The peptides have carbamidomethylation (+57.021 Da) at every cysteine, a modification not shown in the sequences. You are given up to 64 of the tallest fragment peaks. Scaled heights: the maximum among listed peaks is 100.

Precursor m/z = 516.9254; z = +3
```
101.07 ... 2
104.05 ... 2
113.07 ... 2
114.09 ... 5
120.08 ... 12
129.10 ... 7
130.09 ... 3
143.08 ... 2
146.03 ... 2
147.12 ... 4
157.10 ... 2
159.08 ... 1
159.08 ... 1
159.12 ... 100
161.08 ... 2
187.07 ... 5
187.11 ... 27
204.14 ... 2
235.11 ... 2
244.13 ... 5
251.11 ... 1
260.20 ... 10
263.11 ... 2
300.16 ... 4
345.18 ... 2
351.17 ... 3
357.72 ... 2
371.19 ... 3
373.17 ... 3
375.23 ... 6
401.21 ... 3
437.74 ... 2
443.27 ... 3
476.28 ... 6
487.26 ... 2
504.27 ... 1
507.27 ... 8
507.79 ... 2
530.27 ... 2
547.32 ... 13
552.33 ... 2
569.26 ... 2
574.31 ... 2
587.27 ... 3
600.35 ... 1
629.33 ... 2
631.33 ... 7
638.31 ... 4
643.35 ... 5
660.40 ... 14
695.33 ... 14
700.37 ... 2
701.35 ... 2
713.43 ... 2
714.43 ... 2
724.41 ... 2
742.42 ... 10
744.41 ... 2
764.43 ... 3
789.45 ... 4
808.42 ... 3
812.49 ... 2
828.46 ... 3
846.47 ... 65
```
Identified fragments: 147.12 -> y1; 244.13 -> y2; 487.26 -> y4; 600.35 -> y5; 713.43 -> y6; 812.49 -> y7; 701.35 -> y12(2+); 263.11 -> b2; 129.10 -> y1-18; 130.09 -> y1-17; 235.11 -> a2; 120.08 -> immonium F
Interpretation: FDENACVIIKDD(-18.01)K [0.35]; FDENACVIIKD(-18.01)DK [0.05]
Too few site-determining ions to place the modification firmly.

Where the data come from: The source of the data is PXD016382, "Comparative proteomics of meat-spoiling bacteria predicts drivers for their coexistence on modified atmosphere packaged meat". Experimental condition: material: bacterial cells; medium: meat simulation medium; time: exponential growth phase. Proteins were digested with trypsin. Setup: Q Exactive HF-X, HCD.